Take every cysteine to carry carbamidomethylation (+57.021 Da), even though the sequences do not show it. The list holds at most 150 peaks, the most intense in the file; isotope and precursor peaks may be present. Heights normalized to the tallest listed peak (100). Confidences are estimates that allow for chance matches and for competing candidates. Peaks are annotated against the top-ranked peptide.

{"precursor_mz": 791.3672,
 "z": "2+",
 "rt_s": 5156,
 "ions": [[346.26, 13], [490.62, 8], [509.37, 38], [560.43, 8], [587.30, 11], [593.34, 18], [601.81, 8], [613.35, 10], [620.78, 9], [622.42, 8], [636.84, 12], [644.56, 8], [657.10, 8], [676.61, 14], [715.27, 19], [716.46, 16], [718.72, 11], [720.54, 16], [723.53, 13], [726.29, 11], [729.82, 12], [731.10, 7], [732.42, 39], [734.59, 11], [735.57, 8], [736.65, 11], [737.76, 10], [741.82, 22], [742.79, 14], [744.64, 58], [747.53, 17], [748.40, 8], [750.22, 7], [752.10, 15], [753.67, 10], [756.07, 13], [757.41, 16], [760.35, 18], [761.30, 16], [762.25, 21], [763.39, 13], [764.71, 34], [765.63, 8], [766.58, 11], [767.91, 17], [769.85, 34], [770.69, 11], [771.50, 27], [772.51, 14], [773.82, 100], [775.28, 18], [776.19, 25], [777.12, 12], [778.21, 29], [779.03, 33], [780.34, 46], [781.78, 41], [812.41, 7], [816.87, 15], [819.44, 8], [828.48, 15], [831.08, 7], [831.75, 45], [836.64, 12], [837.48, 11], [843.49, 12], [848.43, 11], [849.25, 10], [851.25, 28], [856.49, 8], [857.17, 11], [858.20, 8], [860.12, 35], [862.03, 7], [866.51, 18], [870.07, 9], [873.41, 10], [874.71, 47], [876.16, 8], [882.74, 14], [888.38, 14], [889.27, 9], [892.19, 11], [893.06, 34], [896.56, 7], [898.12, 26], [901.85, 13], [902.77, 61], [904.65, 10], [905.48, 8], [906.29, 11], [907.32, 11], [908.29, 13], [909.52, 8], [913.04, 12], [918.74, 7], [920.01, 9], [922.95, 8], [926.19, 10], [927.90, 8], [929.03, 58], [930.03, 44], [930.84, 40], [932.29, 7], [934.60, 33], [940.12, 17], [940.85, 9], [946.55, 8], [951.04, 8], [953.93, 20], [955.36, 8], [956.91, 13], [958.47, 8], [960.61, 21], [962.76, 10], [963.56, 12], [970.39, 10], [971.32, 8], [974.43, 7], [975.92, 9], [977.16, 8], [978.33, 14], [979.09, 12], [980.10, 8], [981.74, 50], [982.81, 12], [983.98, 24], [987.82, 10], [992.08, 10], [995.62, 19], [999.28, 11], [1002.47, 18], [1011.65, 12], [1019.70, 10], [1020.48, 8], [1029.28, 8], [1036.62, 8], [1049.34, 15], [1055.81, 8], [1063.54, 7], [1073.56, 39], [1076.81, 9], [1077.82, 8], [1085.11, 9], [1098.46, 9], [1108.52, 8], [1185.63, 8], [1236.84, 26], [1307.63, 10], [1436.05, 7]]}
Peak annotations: y3 = 346.26 | y4 = 509.37 | y5 = 622.42 | y7 = 866.51 | y8 = 995.62 | y9 = 1108.52 | b5 = 587.30 | b7 = 831.75 | b8 = 960.61 | b9 = 1073.56 | b11 = 1307.63
Likeliest peptide: [+43.0058]-SIDDLEDELYAQK [40%]
Observed mass: 1580.720 Da

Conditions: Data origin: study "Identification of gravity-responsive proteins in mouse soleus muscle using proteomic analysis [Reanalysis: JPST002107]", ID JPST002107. The biological source of the sample is Mus musculus. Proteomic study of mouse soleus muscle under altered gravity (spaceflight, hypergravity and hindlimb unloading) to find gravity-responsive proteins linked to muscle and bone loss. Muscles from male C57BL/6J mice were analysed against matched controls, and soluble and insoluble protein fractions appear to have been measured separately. The sample was digested using trypsin. Fragmentation: CID; instrument: LTQ Orbitrap Elite. The fragment scans are low resolution (about ±0.5 m/z).